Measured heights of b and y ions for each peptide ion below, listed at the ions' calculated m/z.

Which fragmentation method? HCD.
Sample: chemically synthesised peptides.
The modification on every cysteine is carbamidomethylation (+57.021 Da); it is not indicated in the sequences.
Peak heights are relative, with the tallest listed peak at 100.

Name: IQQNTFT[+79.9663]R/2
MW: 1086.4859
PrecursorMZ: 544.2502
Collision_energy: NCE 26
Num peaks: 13
175.1190 11 y1
242.1499 100 b2
356.1330 4 y2
370.2085 13 b3
423.6789 5 y6++
484.2514 4 b4
487.7082 23 y7++
503.2014 5 y3
585.2991 3 b5
604.2491 10 y4
718.2920 30 y5
846.3506 24 y6
974.4091 4 y7

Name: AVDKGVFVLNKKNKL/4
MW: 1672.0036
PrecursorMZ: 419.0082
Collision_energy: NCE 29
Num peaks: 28
132.1019 6 y1
171.1128 27 b2
260.1969 8 y2
285.6659 1 b6++
286.1397 2 b3
315.7185 4 y5++
319.5466 2 y8+++
368.5694 10 y9+++
372.7400 21 y6++
374.2398 8 y3
414.2347 3 b4
429.2820 69 y7++
463.2976 34 y12+++
471.2562 10 b5
478.8162 69 y8++
501.6400 100 y13+++
534.6628 66 y14+++
552.3504 66 y9++
570.3246 28 b6
601.8846 10 y10++
630.3953 90 y11++
694.4428 19 y12++
717.3930 11 b7
744.4727 30 y6
751.9563 15 y13++
857.5567 23 y7
956.6251 5 y8
1103.6935 5 y9

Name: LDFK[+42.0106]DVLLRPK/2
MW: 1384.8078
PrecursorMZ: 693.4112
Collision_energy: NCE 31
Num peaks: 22
147.1128 3 y1
229.1183 16 b2
244.1656 26 y2
376.1867 6 b3
400.2667 36 y3
505.8215 22 y8++
513.3508 33 y4
546.2922 7 b4
571.8320 4 b9++
579.3557 86 y9++
626.4348 53 y5
636.8691 32 y10++
661.3192 13 b5
725.5032 38 y6
760.3876 10 b6
840.5302 100 y7
873.4716 6 b7
986.5557 2 b8
1010.6357 35 y8
1142.6569 21 b9
1157.7041 15 y9
1272.7311 9 y10

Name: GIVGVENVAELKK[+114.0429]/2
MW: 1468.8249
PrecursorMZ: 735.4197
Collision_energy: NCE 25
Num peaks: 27
171.1128 25 b2
261.1557 31 y1
270.1812 16 b3
327.2027 34 b4
389.2507 31 y2
426.2711 28 b5
502.3347 28 y3
522.7878 2 y8++
555.3137 10 b6
572.3220 5 y9++
600.8328 28 y10++
631.3774 25 y4
650.3670 94 y11++
669.3566 9 b7
702.4145 92 y5
706.9090 7 y12++
768.4250 23 b8
801.4828 25 y6
839.4622 8 b9
915.5258 53 y7
968.5048 11 b10
1044.5684 100 y8
1081.5887 10 b11
1143.6368 21 y9
1200.6583 66 y10
1209.6837 4 b12
1299.7267 13 y11

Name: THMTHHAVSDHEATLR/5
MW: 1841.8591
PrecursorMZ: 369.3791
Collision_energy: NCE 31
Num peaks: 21
175.1190 81 y1
239.1139 100 b2
288.2030 67 y2
363.6983 41 y6++
370.1544 93 b3
373.1636 52 b6++
389.2507 44 y3
408.6821 26 b7++
418.8526 7 b11+++
421.2118 30 y7++
458.2163 7 b8++
460.2878 70 y4
464.7278 26 y8++
471.2020 7 b4
559.2458 33 b10++
589.3304 59 y5
608.2609 33 b5
726.3893 11 y6
745.3198 4 b6
928.4483 4 y8
1117.4844 4 b10

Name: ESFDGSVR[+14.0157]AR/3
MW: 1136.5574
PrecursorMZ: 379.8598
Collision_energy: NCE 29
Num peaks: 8
175.1190 6 y1
246.1561 3 y2
258.1743 3 y4++
301.6903 3 y5++
330.2010 100 y6++
387.7145 90 y7++
461.2487 34 y8++
504.7647 10 y9++

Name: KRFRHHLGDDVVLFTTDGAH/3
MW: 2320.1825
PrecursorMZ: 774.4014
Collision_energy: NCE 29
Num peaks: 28
156.0768 100 y1
227.1139 10 y2
284.1353 27 y3
285.2033 1 b2
399.1623 6 y4
431.7490 2 b6++
500.2100 5 y5
516.8018 2 b8++
574.3152 33 b9++
588.3729 3 b4
601.2576 6 y6
631.8287 39 b10++
681.3629 5 b11++
730.8971 15 b12++
748.3260 4 y7
787.4391 20 b13++
798.8863 1 y15++
860.9733 10 b14++
867.4157 2 y16++
911.4972 2 b15++
960.4785 2 y9
962.0210 1 b16++
1019.0005 2 y18++
1019.5345 30 b17++
1048.0453 14 b18++
1059.5470 6 y10
1083.5638 38 b19++
1174.5739 3 y11

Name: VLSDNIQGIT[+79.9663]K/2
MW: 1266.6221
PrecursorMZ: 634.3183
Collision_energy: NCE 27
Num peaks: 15
147.1128 8 y1
213.1598 36 b2
300.1918 4 b3
328.1268 5 y2
415.2187 3 b4
498.2323 14 y4
528.2421 3 y9++
584.7841 11 y10++
626.2909 4 y5
642.3457 3 b6
739.3750 5 y6
853.4179 10 y7
968.4448 12 y8
1055.4769 100 y9
1168.5609 8 y10

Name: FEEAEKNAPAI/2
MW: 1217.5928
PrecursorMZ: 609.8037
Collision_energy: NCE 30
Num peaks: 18
132.1019 27 y1
203.1390 9 y2
277.1183 100 b2
300.1918 73 y3
371.2289 10 y4
406.1609 25 b3
460.2114 5 b8++
477.1980 9 b4
508.7378 9 b9++
544.2563 6 b10++
606.2406 9 b5
613.3668 20 y6
742.4094 24 y7
813.4465 32 y8
919.4156 49 b8
942.4891 57 y9
1071.5317 7 y10
1087.5055 18 b10

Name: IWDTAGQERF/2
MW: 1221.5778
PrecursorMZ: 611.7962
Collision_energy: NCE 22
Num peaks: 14
166.0863 17 y1
300.1707 35 b2
322.1874 3 y2
415.1976 13 b3
451.2299 3 y3
516.2453 7 b4
529.2567 13 b9++
555.2542 13 y9++
587.2824 6 b5
636.3100 30 y5
707.3471 17 y6
808.3948 21 y7
923.4218 100 y8
1109.5011 14 y9

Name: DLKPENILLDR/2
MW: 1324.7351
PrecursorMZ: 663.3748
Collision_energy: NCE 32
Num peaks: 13
175.1190 14 y1
229.1183 3 b2
357.2133 1 b3
403.2299 2 y3
485.2718 9 y8++
516.3140 4 y4
549.3193 19 y9++
605.8613 4 y10++
629.3981 2 y5
743.4410 6 y6
872.4836 4 y7
969.5364 100 y8
1097.6313 2 y9